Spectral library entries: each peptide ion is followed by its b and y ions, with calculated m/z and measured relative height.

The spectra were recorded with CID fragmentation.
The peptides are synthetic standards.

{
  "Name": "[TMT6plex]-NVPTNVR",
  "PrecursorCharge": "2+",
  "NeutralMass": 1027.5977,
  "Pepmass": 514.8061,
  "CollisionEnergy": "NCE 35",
  "msms": [[175.12, 28, "y1"], [274.19, 8, "y2"], [343.20, 8, "y6²⁺"], [344.21, 48, "b1"], [388.23, 4, "y3"], [443.28, 100, "b2"], [489.28, 4, "y4"], [586.33, 88, "y5"], [641.38, 20, "b4"], [685.40, 36, "y6"], [755.42, 68, "b5"], [854.49, 40, "b6"]]
}

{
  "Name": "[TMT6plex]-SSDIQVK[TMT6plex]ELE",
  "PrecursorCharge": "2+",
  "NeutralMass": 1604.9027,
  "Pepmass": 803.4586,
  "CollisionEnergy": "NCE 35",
  "msms": [[317.20, 5, "b1"], [404.23, 4, "b2"], [487.79, 2, "y6²⁺"], [519.26, 59, "b3"], [544.33, 2, "y7²⁺"], [601.85, 1, "y8²⁺"], [608.87, 16, "b7²⁺"], [632.35, 7, "b4"], [645.36, 3, "y9²⁺"], [673.39, 100, "b8²⁺"], [729.93, 78, "b9²⁺"], [747.45, 16, "y4"], [760.40, 16, "b5"], [846.51, 8, "y5"], [859.47, 9, "b6"], [974.57, 9, "y6"], [1087.66, 40, "y7"], [1202.68, 3, "y8"], [1289.71, 4, "y9"]]
}

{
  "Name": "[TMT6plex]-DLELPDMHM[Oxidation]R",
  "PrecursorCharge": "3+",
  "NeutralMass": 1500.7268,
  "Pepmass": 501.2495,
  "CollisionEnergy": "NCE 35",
  "msms": [[175.12, 3, "y1"], [230.11, 5, "y3²⁺"], [295.63, 17, "y4²⁺"], [322.15, 5, "y2"], [345.20, 3, "b1"], [353.14, 2, "y5²⁺"], [401.67, 100, "y6²⁺"], [458.28, 57, "b2"], [459.21, 16, "y3"], [579.28, 3, "y9²⁺"], [587.32, 78, "b3"], [590.25, 14, "y4"], [590.80, 4, "b8²⁺"], [664.31, 5, "b9²⁺"], [700.41, 71, "b4"], [705.28, 13, "y5"], [802.33, 30, "y6"], [912.49, 16, "b6"], [1043.53, 2, "b7"]]
}

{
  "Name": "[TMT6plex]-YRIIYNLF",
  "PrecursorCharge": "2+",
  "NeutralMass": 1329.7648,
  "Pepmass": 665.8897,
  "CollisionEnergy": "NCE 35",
  "msms": [[279.17, 3, "y2"], [388.26, 4, "b4²⁺"], [393.21, 1, "y3"], [469.79, 6, "b5²⁺"], [526.81, 100, "b6²⁺"], [549.33, 3, "b2"], [583.35, 39, "b7²⁺"], [775.50, 6, "b4"], [938.55, 8, "y7"], [1052.61, 20, "b6"], [1165.69, 3, "b7"]]
}